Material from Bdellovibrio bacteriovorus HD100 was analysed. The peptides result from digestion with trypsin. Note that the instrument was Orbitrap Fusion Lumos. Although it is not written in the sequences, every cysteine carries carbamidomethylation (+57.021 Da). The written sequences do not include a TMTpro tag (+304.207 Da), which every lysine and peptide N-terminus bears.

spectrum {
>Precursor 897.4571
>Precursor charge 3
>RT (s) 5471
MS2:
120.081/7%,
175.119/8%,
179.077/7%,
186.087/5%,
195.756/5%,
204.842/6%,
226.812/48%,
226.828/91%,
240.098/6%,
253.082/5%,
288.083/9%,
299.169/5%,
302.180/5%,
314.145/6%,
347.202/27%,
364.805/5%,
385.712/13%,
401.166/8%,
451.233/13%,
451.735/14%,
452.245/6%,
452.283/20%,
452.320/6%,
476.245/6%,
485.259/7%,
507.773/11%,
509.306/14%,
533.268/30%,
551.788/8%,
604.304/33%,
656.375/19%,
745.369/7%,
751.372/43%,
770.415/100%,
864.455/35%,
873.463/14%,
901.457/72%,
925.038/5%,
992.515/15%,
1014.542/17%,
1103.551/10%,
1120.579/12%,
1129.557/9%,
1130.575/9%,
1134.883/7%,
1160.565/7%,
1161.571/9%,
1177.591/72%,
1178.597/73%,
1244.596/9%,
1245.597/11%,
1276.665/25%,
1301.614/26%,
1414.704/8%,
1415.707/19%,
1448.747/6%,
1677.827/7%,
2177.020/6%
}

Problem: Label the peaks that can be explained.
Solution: 175.12 y1 +R, 347.20 y3 +AT, 476.25 y4 +E, 533.27 y5 +G, 604.30 y6 +A, 751.37 y7 +F, 864.46 y8 +L, 992.52 y9 +Q, 1120.58 y10 +Q, 1177.59 y11 +G, 1276.67 y12 +V, 452.28 b1 +F, 509.31 b2 +G, 656.38 b3 +F, 770.42 b4 +N, 901.46 b5 +M, 1014.54 b6 +I, 1129.56 b7 +D, 1244.60 b8 +D, 1301.61 b9 +G, 1414.70 b10 +L, 1103.55 y10-NH3, 551.79 y10-H2O²⁺, 1160.57 y11-NH3, 873.46 a5, 186.09 int GQ, 288.08 int DDG, 314.15 int GQQ, 401.17 int IDDG, 120.08 immonium F, 1161.57 y11-NH3 13C, 1178.60 y11 13C, 1245.60 b8 13C

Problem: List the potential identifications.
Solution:
- FGFNMIDDGLVGQQLFAGEATR, 99%

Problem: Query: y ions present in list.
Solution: y1, y3, y4, y5, y6, y7, y8, y9, y10, y11 and y12.